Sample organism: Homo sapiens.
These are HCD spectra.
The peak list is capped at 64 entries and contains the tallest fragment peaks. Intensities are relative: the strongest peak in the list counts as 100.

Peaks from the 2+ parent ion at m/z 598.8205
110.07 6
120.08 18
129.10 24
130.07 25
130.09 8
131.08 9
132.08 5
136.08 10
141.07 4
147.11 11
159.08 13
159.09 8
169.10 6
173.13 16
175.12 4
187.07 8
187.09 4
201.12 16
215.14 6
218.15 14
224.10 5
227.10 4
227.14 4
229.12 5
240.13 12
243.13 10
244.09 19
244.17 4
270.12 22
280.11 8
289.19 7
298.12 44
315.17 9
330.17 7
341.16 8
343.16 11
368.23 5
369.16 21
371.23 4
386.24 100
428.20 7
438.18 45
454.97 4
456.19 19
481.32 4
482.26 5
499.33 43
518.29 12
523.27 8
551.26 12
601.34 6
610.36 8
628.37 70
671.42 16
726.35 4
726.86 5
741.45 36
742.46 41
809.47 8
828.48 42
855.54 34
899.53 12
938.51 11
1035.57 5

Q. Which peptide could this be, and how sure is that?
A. [-17.0265]-QWASLELPAAK
Conf.: 99%

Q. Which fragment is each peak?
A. 129.10 = y1-H2O | 130.09 = y1-NH3 | 131.08 = internal AS-CO | 141.07 = internal AS-H2O | 147.11 = y1 | 159.08 = internal AS | 159.09 = W immonium | 169.10 = internal PA | 201.12 = y2-NH3 | 215.14 = internal LE-CO | 218.15 = y2 | 240.13 = internal PAA | 243.13 = internal LE | 270.12 = a2 | 280.11 = b2-H2O | 289.19 = y3 | 298.12 = b2 | 330.17 = internal SLE | 341.16 = a3 | 368.23 = y4-H2O | 369.16 = b3 | 371.23 = y7++ | 386.24 = y4 | 428.20 = a4 | 438.18 = b4-H2O | 456.19 = b4 | 499.33 = y5 | 551.26 = b5-H2O | 610.36 = y6-H2O | 628.37 = y6 | 741.45 = y7 | 828.48 = y8 | 899.53 = y9

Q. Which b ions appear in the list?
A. b2, b3 and b4.